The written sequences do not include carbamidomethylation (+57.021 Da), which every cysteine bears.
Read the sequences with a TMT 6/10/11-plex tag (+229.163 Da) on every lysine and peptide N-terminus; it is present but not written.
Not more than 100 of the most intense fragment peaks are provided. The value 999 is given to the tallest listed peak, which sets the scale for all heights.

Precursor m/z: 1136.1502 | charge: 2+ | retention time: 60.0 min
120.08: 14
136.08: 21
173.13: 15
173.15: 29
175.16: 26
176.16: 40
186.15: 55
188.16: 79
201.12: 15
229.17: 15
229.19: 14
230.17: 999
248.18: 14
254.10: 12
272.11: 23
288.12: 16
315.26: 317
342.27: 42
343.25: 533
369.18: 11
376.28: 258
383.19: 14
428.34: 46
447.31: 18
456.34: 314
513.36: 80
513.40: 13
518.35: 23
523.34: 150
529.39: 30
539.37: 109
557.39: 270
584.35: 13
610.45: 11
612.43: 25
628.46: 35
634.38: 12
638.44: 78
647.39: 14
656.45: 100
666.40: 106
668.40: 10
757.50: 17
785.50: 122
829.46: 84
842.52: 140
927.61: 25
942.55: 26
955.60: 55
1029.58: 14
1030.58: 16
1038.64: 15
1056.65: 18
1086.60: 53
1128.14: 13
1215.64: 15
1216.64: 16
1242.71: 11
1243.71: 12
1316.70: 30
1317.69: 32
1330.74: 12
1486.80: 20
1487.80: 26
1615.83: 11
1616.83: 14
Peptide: ILTVEGLTEGSLYE(me)FK
Estimated probability: 90%
Modified residues: methylation on E14
Chemical formula: C100[13C]8H173N19[15N]2O31
Calculated mass: 2270.2815 Da
Error: +1.9 ppm
Explained intensity: 87%
Precursor neutral mass: 2270.286 Da
Order not fixed by the main ion series: none
Peak annotations: y1 = 376.28 | y2 = 523.34 | y3 = 666.40 | y4 = 829.46 | y5 = 942.55 | y6 = 1029.58 | y7 = 1086.60 | y8 = 1215.64 | y9 = 1316.70 | y11 = 1486.80 | y12 = 1615.83 | b1 = 343.25 | b2 = 456.34 | b3 = 557.39 | b4 = 656.45 | b5 = 785.50 | b6 = 842.52 | b7 = 955.60 | b8 = 1056.65 | b10 = 1242.71 | b3-H2O = 539.37 | b4-H2O = 638.44 | b8-H2O = 1038.64 | a1 = 315.26 | a2 = 428.34 | a3 = 529.39 | a4 = 628.46 | a5 = 757.50 | a7 = 927.61 | internal TV-CO = 173.13 | internal TV = 201.12 | internal TEG = 288.12 | imm(F) = 120.08 | imm(Y) = 136.08 | whole tag = 230.17 | y6 isotope = 1030.58 | y8 isotope = 1216.64 | b10 isotope = 1243.71 | y9 isotope = 1317.69 | y11 isotope = 1487.80 | y12 isotope = 1616.83

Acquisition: The sample is from Mus musculus. Sample details: strain: C57BL/6 background; material: tibialis anterior muscle; health: mixed: healthy and Duchenne muscular dystrophy models; multiplexed genotypes: wild type, mdx, mdx52 (3 mice each); fraction: IEF fraction 52. Protease for the digest: trypsin. Tandem mass spectra were obtained on Q Exactive by means of HCD fragmentation.